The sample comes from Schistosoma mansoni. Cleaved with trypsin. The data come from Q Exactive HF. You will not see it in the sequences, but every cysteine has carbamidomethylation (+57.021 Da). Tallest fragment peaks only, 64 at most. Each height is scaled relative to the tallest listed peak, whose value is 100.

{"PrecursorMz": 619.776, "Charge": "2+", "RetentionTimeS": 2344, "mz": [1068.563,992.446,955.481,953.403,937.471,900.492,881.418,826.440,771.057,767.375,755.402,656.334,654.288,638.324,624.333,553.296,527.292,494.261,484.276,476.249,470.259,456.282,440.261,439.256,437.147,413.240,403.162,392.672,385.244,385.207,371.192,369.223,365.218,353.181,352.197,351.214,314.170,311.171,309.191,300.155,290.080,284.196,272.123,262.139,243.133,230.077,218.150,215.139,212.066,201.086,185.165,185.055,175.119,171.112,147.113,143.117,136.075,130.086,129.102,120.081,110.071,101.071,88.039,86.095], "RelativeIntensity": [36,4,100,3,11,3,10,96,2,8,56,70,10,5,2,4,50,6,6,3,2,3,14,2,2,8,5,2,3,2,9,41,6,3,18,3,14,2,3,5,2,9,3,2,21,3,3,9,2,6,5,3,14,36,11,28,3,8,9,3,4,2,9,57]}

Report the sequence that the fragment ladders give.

The precursor ion (m/z 619.776, charge 2+) has a neutral mass of 1237.537 Da.

Reading from the C-terminal end, the y series starts at water plus a proton (19.018):
y1 147.113: +128.095 = K
y2 218.150: +71.037 = A
y3 365.218: +147.068 = F
y4 494.261: +129.043 = E
y5 654.288: +160.027 = C(+57.02)
y6 767.375: +113.087 = L/I
y7 881.418: +114.043 = N
From the final y ion to the whole peptide (MH+): 357.13 = a stretch of undetermined residues

Reading, N- to C-terminus: <357.13>NLCEFAK (unresolved stretches are given as masses). Leu and Ile weigh the same, so both are written L.

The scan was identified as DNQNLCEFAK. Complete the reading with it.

357.13 Da is DNQ, whose residues add up to 357.128.
The whole peptide comes to 1237.540 Da, against 1237.537 measured.

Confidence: 99%
What each peak is: imm. L/I 86.095 | a1 88.039 | imm. Q 101.071 | imm. F 120.081 | y1-H2O 129.102 | y1-NH3 130.086 | y1 147.113 | b2-H2O 212.066 | y2 218.150 | b2 230.077 | y3 365.218 | y4-H2O 476.249 | y4 494.261 | y5 654.288 | y6 767.375 | y7 881.418 | y8-NH3 992.446
Probable second peptide in the scan: AVIEAVESAPPR [z=2] - b2 171.112 | y1 175.119 | b3 284.196 | y3 369.223 | b4 413.240 | y4 440.261 | b5 484.276 | y5 527.292 | y6 656.334 | y7 755.402 | y8 826.440 | y9 955.481 | y10 1068.563